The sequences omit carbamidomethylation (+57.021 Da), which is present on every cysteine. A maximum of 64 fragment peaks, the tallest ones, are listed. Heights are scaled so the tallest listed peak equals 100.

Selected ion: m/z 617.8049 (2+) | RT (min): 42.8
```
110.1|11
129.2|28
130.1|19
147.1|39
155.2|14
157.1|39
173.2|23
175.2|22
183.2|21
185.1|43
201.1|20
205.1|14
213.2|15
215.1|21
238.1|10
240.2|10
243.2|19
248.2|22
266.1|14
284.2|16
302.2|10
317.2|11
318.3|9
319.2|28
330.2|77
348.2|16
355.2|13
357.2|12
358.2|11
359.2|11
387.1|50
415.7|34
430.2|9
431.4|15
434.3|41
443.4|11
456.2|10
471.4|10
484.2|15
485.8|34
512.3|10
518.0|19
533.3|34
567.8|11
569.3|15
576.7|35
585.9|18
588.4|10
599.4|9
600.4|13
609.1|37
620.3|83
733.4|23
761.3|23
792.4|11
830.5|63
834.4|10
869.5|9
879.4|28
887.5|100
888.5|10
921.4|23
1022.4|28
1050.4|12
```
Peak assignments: y1 +K = 147.1 | y2 +T = 248.2 | y3 +A = 319.2 | y4 +D = 434.3 | y5 +V = 533.3 | y6 +S = 620.3 | y7 +L = 733.4 | y8 +P = 830.5 | y8^2 = 415.7 | y9 +G = 887.5 | y10^2 +M(+15.99) = 518.0 | b2 +EA = 201.1 | b3 +M(+15.99) = 348.2 | y1-H2O = 129.2 | y9-H2O = 869.5 | b3-H2O = 330.2 | b4-H2O = 387.1 | b5-H2O = 484.2 | a2 = 173.2 | p-H2O^2 = 609.1 | y9 isotope = 888.5
Peptide call: EAM(+15.99)GPLSVDATK
Confidence: 99%
Competing matches: n/a
PTMs: oxidation on M3
Precursor mass error: +3.4 ppm
Explained intensity: 52%
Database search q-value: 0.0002
Protein: YomR (SPN3US_0168, G5DER1)
Neutral mass: 1233.595 Da
Order not fixed by the main ion series: E1-A2

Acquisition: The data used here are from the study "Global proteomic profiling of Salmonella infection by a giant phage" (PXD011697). The sample was taken from Salmonella phage SPN3US. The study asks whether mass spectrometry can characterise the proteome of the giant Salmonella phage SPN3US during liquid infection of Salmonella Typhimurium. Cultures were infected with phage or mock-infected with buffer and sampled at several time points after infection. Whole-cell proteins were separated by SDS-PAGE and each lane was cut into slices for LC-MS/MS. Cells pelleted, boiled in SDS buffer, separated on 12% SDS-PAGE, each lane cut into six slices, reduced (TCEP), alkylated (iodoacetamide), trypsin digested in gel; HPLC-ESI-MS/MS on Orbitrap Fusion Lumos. Digest: trypsin. Which instrument? Orbitrap Fusion Lumos. Fragment m/z values are accurate only to about 0.5.